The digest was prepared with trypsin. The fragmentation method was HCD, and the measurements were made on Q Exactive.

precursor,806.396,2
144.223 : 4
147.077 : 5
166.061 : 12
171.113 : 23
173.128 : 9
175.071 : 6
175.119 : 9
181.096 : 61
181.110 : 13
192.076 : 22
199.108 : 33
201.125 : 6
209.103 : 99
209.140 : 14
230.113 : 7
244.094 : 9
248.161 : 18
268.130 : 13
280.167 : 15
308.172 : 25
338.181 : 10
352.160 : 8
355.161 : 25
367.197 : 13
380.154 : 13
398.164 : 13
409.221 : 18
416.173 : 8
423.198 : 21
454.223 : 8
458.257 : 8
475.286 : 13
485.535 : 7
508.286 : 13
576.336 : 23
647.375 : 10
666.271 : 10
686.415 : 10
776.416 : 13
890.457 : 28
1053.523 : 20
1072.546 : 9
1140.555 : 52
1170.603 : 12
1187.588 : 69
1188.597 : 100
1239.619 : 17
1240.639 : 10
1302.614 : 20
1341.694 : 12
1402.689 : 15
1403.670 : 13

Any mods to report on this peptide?
Nope.

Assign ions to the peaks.
248.161 y2 +TK, 475.286 y4 +QV, 576.336 y5 +T, 647.375 y6 +A, 776.416 y7 +E, 890.457 y8 +N, 1053.523 y9 +Y, 1140.555 y10 +S, 1239.619 y11 +V, 175.071 b2 +SS, 458.257 y4-NH3, 355.161 b4-H2O, 147.077 a2

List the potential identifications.
SSPTVSYNEATQVTK, confident

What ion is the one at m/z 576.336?
At m/z 576.336 the ion is y5, which denotes the last 5 residues (TQVTK), charge 1+.